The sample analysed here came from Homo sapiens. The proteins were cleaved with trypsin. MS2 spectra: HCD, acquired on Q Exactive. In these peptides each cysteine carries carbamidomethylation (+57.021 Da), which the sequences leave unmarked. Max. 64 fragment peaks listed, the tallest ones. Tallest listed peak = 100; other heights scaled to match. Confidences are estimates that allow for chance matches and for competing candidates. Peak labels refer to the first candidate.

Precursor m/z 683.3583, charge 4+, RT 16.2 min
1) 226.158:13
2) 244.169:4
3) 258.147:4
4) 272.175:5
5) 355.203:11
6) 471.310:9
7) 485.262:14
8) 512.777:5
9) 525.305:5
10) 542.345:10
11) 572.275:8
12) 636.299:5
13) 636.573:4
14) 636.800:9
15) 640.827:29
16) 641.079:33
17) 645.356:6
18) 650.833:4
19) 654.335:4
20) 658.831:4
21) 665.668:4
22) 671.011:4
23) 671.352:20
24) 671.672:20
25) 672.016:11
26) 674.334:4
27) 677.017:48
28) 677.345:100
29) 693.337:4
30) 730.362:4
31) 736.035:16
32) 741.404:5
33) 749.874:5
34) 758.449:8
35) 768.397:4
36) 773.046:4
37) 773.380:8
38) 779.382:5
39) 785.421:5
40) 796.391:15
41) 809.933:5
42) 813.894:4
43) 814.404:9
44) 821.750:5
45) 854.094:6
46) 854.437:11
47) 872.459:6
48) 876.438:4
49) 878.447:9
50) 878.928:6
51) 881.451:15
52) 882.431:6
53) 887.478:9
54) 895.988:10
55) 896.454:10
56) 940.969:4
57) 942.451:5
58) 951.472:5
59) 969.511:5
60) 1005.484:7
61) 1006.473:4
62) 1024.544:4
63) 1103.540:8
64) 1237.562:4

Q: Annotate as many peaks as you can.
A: 272.175 -> y2; 471.310 -> y4; 542.345 -> y5; 785.421 -> y7; 872.459 -> y8; 969.511 -> y9; 485.262 -> y9++; 876.438 -> y16++; 940.969 -> y17++; 1005.484 -> y18++; 1103.540 -> y20++; 736.035 -> y20+++; 821.750 -> y22+++; 854.094 -> y23+++; 640.827 -> y23++++; 525.305 -> b5; 768.397 -> b14++; 881.451 -> b16++; 730.362 -> b20+++; 854.437 -> y8-H2O; 641.079 -> y23++++ isotope

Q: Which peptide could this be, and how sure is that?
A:
  VAPKEPVEETDRPSPEPSNEAAKPR: confident